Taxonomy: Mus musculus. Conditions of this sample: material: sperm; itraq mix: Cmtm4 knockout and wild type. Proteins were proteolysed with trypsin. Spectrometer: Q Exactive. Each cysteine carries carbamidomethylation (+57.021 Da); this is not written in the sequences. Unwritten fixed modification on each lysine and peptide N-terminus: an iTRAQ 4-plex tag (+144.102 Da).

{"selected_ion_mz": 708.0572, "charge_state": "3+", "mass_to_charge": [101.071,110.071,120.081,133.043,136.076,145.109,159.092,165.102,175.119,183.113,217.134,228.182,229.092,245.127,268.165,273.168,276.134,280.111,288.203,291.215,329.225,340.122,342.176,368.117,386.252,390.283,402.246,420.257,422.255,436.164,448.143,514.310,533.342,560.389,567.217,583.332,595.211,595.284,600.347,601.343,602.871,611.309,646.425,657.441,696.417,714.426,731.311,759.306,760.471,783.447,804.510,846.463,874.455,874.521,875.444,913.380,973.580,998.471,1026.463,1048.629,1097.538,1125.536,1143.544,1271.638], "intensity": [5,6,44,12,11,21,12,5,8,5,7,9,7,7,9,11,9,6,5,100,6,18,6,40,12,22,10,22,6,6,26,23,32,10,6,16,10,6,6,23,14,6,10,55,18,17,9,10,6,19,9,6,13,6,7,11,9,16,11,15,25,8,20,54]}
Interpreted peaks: 101.071 -> imm. Q | 120.081 -> imm. F | 133.043 -> imm. C(cam) | 145.109 -> whole tag | 273.168 -> b_1 | 291.215 -> y_1 | 342.176 -> internal QVN | 386.252 -> b_2 | 402.246 -> y_2-H2O | 420.257 -> y_2 | 436.164 -> internal CFQ | 514.310 -> b_3 | 533.342 -> y_3 | 583.332 -> b_4-H2O | 601.343 -> b_4 | 646.425 -> y_4 | 696.417 -> b_5-H2O | 714.426 -> b_5 | 760.471 -> y_5 | 846.463 -> a_6 | 874.455 -> b_6 | 973.580 -> y_7
Interpretation: QIQSLCFQVNNLLEK, probability 99%
PTMs: only the fixed ones; Formula: C88[13C]6H156N24[15N]2O27S; Calculated monoisotopic mass: 2121.1496 Da; Intensity explained: 43%; Bonds covered: 12 of 14; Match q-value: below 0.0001; From protein: COP9 signalosome complex subunit 4 (Cops4, O88544); Position in protein: 373-387; Species: Mus musculus; Precursor neutral mass: 2121.150 Da; Order not shown by the fragments: F7-Q8, V9-N10